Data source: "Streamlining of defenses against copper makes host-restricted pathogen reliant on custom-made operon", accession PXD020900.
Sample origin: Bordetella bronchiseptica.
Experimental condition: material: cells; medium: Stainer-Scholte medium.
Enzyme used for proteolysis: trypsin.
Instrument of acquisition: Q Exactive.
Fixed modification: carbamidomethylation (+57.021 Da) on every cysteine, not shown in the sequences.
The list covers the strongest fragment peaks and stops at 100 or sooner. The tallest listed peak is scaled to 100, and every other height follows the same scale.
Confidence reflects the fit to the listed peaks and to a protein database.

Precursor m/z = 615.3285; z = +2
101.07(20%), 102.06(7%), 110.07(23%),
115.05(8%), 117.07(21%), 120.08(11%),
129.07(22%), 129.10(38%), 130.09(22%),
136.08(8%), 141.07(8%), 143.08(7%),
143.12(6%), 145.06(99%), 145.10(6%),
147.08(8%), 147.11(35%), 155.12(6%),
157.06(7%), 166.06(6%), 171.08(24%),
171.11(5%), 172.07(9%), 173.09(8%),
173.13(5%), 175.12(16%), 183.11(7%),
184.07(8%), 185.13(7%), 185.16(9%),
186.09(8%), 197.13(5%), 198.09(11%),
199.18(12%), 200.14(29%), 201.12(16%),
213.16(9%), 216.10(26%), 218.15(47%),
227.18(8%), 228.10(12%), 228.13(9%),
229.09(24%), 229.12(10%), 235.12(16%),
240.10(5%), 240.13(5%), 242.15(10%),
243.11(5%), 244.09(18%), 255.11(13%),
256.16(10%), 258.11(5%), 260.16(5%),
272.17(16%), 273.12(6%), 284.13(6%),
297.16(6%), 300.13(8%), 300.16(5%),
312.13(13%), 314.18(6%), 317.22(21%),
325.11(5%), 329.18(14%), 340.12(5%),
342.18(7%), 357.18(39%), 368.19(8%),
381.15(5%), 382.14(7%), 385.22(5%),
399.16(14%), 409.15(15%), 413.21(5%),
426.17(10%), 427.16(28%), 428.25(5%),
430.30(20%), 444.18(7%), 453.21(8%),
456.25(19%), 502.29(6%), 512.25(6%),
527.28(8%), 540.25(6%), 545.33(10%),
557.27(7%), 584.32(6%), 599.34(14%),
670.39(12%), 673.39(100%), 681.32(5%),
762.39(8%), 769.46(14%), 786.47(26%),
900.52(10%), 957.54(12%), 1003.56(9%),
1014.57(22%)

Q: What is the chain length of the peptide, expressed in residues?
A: 14 residues in total.

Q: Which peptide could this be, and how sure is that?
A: SGAGGNIGADLVAK (99%)

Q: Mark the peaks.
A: 101.07 is internal-GA-CO, 115.05 is internal-GG, 117.07 is a(2), 129.07 is internal-GA, 129.10 is y(1)-H2O, 130.09 is y(1)-NH3, 143.12 is internal-IG-CO, 145.06 is b(2), 147.11 is y(1), 171.11 is internal-IG, 172.07 is internal-GN, 185.16 is internal-LV-CO, 186.09 is internal-GAG, 198.09 is b(3)-H2O, 200.14 is y(2)-H2O, 201.12 is y(2)-NH3, 213.16 is internal-LV, 216.10 is b(3), 218.15 is y(2), 228.13 is internal-NI, 229.09 is internal-GGN, 229.12 is internal-DL, 242.15 is internal-IGA, 243.11 is internal-GAGG, 244.09 is internal-GAD, 255.11 is b(4)-H2O, 273.12 is b(4), 300.13 is internal-AGGN, 300.16 is internal-ADL, 312.13 is b(5)-H2O, 317.22 is y(3), 342.18 is internal-GGNI, 357.18 is internal-IGAD, 426.17 is b(6)-H2O, 427.16 is b(6)-NH3, 430.30 is y(4), 444.18 is b(6), 540.25 is b(7)-NH3, 545.33 is y(5), 557.27 is b(7), 599.34 is y(6)-NH3, 673.39 is y(7), 786.47 is y(8), 900.52 is y(9), 957.54 is y(10), 1014.57 is y(11)